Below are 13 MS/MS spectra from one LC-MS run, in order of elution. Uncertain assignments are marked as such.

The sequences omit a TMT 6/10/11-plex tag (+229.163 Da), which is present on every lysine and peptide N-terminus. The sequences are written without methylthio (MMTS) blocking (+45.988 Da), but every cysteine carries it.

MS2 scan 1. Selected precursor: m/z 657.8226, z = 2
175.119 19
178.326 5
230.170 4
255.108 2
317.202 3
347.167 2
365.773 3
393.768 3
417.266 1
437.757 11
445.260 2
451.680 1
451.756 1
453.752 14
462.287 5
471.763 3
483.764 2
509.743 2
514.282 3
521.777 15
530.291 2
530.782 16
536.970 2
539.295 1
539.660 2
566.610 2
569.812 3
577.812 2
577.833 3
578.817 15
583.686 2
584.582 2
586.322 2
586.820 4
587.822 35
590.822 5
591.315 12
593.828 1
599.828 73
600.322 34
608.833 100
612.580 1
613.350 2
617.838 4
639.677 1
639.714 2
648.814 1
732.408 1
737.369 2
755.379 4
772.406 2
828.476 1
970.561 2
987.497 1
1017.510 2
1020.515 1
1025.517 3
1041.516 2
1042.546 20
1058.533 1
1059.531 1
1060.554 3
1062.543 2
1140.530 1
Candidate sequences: {"SQS[+79.9663]VTRGDR": 0.50, "SQSVT[+79.9663]RGDR": 0.10}
Fragment ions, taking the likeliest candidate: 175.119 = y1; 230.170 = whole tag; 317.202 = b1; 347.167 = y3; 417.266 = a2; 445.260 = b2; 514.282 = b3-H3PO4; 521.777 = b8-H3PO4²⁺; 608.833 = precursor-H3PO4²⁺; 613.350 = b4-H3PO4; 648.814 = precursor-H2O²⁺; 772.406 = y7-H3PO4; 1042.546 = b8-H3PO4; 1140.530 = b8

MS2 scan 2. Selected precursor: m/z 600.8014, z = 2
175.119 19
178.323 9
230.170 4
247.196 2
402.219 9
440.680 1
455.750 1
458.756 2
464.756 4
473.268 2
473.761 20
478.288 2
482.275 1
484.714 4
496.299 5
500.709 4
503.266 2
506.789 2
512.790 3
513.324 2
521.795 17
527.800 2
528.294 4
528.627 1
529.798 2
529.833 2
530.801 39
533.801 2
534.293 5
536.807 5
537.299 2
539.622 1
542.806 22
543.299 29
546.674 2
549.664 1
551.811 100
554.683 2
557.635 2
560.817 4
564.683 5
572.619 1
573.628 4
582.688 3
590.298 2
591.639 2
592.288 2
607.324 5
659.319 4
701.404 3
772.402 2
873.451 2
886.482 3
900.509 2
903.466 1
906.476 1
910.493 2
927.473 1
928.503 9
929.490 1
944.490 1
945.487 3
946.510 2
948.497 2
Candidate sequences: {"GDTSS[+79.9663]LRR": 0.90}
Error: +1.7 ppm
Explained intensity: 40%
Source protein: BMP-2-inducible protein kinase (Bmp2k, Q91Z96)
Protein positions: 803-810
Fragment ions: 175.119 = y1; 230.170 = whole tag; 402.219 = b2; 464.756 = b7-H3PO4²⁺; 503.266 = b3; 513.324 = y4-H3PO4; 551.811 = precursor-H3PO4²⁺; 590.298 = b4; 592.288 = precursor-NH3²⁺; 659.319 = b5-H3PO4; 701.404 = y6-H3PO4; 772.402 = b6-H3PO4; 928.503 = b7-H3PO4

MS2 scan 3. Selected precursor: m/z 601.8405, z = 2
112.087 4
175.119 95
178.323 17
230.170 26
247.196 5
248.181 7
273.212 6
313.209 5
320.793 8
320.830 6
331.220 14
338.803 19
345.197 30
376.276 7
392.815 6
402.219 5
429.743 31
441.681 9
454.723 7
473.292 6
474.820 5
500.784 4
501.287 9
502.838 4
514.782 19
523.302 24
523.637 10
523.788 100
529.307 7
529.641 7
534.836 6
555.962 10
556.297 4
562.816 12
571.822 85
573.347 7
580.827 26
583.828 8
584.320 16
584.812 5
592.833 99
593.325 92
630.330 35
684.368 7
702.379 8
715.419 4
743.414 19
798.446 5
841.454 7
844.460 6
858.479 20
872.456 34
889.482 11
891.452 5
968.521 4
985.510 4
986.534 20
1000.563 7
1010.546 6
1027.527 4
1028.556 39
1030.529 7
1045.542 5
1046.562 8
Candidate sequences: {"DGVEIERR": 0.85}
Error: +3.9 ppm
Explained intensity: 54%
Source protein: Titin (Ttn, A2ASS6)
Protein positions: 29784-29791
Fragment ions: 112.087 = Imm-R-NH3; 175.119 = y1; 230.170 = whole tag; 313.209 = y2-H2O; 331.220 = y2; 345.197 = b1; 402.219 = b2; 429.743 = y7²⁺; 473.292 = a3; 501.287 = b3; 514.782 = b7²⁺; 573.347 = y4; 592.833 = precursor-H2O²⁺; 593.325 = precursor-NH3²⁺; 630.330 = b4; 715.419 = a5; 743.414 = b5; 841.454 = y7-NH3; 844.460 = a6; 858.479 = y7; 872.456 = b6; 1000.563 = a7; 1010.546 = b7-H2O; 1028.556 = b7

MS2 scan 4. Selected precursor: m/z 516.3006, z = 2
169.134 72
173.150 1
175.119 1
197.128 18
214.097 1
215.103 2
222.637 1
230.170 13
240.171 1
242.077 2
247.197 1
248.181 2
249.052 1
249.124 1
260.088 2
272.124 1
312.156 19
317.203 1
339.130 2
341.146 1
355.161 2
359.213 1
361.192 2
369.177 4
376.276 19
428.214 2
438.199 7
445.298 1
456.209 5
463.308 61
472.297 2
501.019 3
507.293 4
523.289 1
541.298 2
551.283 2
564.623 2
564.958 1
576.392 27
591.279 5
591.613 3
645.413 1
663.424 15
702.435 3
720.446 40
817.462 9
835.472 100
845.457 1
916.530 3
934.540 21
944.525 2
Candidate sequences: none found

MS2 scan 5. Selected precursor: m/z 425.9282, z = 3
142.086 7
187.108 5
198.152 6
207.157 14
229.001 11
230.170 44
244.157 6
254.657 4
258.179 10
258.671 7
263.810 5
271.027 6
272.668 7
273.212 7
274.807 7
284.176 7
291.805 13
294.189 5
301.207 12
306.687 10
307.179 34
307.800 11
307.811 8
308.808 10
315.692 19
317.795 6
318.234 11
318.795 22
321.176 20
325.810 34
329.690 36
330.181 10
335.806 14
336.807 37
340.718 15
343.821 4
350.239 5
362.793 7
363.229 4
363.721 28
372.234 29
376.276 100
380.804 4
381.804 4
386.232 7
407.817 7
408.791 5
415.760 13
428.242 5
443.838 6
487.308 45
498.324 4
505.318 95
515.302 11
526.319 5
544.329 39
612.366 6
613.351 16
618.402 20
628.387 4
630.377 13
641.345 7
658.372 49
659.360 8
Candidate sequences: {"SINNLEK": 0.70}
Fragment ions: 230.170 = whole tag; 244.157 = y2-H2O²⁺; 376.276 = y1; 487.308 = y2-H2O; 505.318 = y2; 526.319 = b3-H2O; 544.329 = b3; 618.402 = y3; 630.377 = a4; 641.345 = b4-NH3; 658.372 = b4

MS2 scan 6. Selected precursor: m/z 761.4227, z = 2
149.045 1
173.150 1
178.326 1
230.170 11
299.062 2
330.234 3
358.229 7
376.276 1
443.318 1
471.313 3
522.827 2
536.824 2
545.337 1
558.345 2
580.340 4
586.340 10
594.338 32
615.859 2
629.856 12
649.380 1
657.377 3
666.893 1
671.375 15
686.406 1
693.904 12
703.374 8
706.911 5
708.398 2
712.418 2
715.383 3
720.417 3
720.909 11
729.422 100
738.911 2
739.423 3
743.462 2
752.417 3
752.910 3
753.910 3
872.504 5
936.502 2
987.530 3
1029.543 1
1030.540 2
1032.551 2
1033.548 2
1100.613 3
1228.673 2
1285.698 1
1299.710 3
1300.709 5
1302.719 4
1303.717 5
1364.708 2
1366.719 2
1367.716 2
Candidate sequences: {"QLDEM[+15.9949]RQK": 0.55}
Fragment ions: 230.170 = whole tag; 330.234 = a1; 358.229 = b1; 376.276 = y1; 443.318 = a2; 471.313 = b2; 558.345 = a3; 586.340 = b3; 715.383 = b4; 752.417 = precursor-H2O²⁺; 752.910 = precursor-NH3²⁺

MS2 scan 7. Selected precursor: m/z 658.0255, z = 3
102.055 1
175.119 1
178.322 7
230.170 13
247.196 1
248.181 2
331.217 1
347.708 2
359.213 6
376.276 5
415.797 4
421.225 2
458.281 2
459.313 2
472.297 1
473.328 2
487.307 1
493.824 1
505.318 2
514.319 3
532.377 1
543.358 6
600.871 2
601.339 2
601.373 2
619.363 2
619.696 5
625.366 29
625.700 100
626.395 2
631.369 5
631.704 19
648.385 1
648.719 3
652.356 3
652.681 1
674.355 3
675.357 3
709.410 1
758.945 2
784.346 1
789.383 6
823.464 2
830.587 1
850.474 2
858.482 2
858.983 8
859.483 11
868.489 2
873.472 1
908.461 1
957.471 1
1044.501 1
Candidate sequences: {"EVTDDVS[+79.9663]SPKK": 0.85, "EVTDDVSS[+79.9663]PKK": 0.15}
Error: +0.6 ppm
Explained intensity: 31%
Source protein: Triadin (Trdn, E9Q9K5)
Protein positions: 635-645
Fragment ions, taking the likeliest candidate: 102.055 = Imm-E; 230.170 = whole tag; 331.217 = a1; 359.213 = b1; 376.276 = y1; 415.797 = y3²⁺; 458.281 = b2; 459.313 = y4²⁺; 493.824 = y5-H3PO4²⁺; 543.358 = y6-H3PO4²⁺; 600.871 = y7-H3PO4²⁺; 601.373 = y7-H3PO4²⁺ M+1; 625.366 = precursor-H3PO4³⁺; 652.356 = precursor-NH3³⁺; 674.355 = b4; 789.383 = b5; 830.587 = y3; 957.471 = b7-H3PO4; 1044.501 = b8-H3PO4

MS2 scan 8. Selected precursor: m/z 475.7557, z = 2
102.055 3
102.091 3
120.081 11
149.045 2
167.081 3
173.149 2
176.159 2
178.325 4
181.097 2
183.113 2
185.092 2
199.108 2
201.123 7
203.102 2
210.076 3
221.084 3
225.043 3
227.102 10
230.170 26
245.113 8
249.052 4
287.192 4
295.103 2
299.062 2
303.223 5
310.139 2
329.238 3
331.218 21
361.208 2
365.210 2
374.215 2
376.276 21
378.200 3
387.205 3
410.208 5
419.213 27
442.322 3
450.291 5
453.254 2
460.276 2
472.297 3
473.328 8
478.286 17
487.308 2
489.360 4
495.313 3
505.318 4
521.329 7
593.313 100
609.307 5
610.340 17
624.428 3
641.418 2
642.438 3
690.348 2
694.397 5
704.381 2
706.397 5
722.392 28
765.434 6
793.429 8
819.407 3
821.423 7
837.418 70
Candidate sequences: not identified

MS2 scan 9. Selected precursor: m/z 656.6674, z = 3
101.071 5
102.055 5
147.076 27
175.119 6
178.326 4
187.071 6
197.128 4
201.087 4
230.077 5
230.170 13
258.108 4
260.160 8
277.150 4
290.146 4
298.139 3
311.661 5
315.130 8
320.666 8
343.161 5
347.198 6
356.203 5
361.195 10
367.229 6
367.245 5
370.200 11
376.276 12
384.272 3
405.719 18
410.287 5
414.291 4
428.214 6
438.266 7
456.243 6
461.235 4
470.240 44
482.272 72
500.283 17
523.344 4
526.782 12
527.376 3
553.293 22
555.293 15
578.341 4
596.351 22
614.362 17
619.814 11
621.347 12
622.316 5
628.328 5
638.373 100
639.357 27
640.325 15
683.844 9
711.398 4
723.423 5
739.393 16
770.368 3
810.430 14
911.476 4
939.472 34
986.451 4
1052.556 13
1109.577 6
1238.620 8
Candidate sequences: unassigned

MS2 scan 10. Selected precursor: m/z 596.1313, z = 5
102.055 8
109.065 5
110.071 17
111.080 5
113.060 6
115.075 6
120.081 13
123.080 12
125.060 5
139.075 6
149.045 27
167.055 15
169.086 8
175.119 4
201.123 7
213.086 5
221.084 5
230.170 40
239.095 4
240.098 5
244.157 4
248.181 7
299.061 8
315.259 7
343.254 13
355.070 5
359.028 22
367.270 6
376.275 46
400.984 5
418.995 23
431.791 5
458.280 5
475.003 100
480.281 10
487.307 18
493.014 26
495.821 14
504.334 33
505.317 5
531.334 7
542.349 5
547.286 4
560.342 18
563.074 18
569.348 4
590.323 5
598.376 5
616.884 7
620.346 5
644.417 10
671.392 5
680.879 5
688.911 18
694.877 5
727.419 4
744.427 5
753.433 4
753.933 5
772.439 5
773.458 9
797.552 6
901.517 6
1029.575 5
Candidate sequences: unknown

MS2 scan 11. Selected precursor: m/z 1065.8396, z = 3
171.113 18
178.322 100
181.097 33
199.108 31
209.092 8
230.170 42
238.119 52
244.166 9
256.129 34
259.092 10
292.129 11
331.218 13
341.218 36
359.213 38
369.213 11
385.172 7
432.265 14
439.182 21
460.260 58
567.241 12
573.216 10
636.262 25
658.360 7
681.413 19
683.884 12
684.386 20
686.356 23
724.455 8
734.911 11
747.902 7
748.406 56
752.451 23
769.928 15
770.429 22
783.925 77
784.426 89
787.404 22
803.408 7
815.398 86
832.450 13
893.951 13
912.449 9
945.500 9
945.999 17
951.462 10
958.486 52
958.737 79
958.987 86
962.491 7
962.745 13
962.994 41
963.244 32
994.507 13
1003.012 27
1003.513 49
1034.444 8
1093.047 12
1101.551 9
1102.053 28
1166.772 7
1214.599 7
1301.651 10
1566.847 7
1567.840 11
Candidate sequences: none found

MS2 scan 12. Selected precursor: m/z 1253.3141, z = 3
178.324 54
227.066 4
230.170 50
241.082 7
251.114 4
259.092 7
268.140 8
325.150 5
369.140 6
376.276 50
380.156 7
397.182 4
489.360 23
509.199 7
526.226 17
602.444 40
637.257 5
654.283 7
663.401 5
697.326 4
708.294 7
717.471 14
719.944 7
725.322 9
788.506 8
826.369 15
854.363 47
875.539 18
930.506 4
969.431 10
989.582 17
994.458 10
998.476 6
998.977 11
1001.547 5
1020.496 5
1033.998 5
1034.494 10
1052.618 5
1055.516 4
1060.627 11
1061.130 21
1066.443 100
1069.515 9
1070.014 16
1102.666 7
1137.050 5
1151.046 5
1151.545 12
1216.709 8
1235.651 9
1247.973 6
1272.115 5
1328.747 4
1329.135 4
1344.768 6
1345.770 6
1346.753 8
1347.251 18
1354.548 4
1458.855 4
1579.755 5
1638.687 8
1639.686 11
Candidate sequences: no reliable match

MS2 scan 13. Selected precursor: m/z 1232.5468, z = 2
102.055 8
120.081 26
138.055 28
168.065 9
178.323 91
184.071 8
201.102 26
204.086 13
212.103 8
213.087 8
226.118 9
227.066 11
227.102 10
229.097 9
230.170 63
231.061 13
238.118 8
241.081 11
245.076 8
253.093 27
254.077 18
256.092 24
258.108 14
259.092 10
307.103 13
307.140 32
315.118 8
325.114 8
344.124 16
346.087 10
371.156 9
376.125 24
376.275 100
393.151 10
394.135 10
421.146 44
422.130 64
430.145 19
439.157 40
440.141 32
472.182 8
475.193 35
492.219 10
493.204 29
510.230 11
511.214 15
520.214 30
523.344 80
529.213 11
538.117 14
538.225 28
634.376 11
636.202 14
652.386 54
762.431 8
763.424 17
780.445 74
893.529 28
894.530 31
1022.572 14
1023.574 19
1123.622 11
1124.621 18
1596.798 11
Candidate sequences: none found

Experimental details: Derived from Mus musculus. Conditions of this sample: strain: C57BL/6J; material: quadriceps muscle; extract: TiO2 phosphopeptide enrichment (acetyl-lysine flow-through); sex: male; mixed groups: young, aged, aged + Corylin, pooled reference. Peptides were generated by digestion with trypsin. Measurements were performed with Orbitrap Fusion Lumos as the instrument.